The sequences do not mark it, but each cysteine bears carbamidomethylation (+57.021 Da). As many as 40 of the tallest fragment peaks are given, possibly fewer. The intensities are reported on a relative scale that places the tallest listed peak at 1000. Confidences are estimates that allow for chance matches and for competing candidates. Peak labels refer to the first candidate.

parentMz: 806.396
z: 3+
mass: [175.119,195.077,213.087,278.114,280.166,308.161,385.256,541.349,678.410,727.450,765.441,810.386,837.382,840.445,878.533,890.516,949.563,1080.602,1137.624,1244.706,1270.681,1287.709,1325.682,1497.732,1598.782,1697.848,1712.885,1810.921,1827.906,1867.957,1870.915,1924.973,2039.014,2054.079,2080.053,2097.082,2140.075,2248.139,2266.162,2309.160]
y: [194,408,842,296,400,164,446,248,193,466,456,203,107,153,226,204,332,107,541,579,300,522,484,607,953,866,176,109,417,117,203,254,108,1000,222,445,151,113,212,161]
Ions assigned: 1598.78: y16, 1697.85: y17, 1497.73: y15, 1137.62: y11, 1325.68: y13, 765.44: y7, 385.26: y3, 949.56: y9, 278.11: b2, 1924.97: y20, 541.35: y5, 878.53: y8, 175.12: y1, 678.41: y6, 2140.08: y22, 1867.96: y19, 1810.92: y18, 2039.01: y21, 1080.60: y10
Plausible peptides:
#1 YNTNGGIVTGDGMGMALSHGVPLR | 0.99
Matched intensity: 48%; Bonds covered: 18 of 23; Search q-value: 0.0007

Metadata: Organism: Enterobacter cloacae. The protease here was trypsin. Data acquired on Q Exactive Plus. The peak lists were processed by MaxQuant, which moves fragments of known charge to their 1+ m/z.